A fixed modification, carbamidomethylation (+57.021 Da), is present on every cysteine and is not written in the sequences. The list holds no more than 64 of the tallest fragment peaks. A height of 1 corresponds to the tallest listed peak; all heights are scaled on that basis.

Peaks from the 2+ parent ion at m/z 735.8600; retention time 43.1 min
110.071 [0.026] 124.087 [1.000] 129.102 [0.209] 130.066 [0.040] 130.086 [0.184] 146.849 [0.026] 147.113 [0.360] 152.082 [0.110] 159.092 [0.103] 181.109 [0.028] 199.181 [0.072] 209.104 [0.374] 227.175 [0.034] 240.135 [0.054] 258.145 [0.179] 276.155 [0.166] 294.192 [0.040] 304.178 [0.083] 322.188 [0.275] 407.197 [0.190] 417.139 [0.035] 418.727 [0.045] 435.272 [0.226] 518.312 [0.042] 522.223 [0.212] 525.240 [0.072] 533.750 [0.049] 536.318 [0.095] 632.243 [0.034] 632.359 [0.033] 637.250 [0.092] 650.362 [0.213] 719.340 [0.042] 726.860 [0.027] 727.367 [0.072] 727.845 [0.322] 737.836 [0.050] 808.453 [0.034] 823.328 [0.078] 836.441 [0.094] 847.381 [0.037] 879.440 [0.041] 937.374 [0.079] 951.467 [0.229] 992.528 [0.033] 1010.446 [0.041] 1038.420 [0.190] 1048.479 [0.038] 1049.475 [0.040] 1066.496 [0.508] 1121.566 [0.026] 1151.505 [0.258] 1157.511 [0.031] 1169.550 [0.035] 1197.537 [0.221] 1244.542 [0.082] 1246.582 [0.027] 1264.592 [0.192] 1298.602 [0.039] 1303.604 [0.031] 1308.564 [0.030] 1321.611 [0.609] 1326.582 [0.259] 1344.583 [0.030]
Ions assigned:
  147.113 y1 +K
  276.155 y2 +E
  847.381 y7
  1010.446 y8 +Y
  1157.511 y9 +F
  1244.542 y10 +S
  227.175 b2 +LL
  129.102 y1-H2O
  130.086 y1-NH3
  258.145 y2-H2O
  199.181 a2
  726.860 precursor-H2O²⁺
Likeliest peptide: LLSFYEQQEGEK
Reliability: 90%
Modified residues: none
Elemental formula: C66H99N15O23
Calculated monoisotopic mass: 1469.7038 Da
Precursor error: +1.1 ppm
Matched intensity: 17%
Backbone bonds with an ion: 6 of 11
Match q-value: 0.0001
Source protein: General transcription and DNA repair factor IIH helicase subunit XPD (Ercc2, O08811)
Location: 90-101
Observed mass: 1469.705 Da
Residues whose order the peaks leave open: E6-G10

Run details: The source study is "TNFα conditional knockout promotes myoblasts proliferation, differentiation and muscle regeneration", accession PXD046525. Source species: Mus musculus. Recorded for this sample: material: primary myoblasts; genotype: floxed control (Tnf flox); time: 2 days differentiation; extract: nuclear protein fraction. Digestion enzyme: trypsin. MS instrument: Orbitrap Exploris 480 | fragmentation: HCD.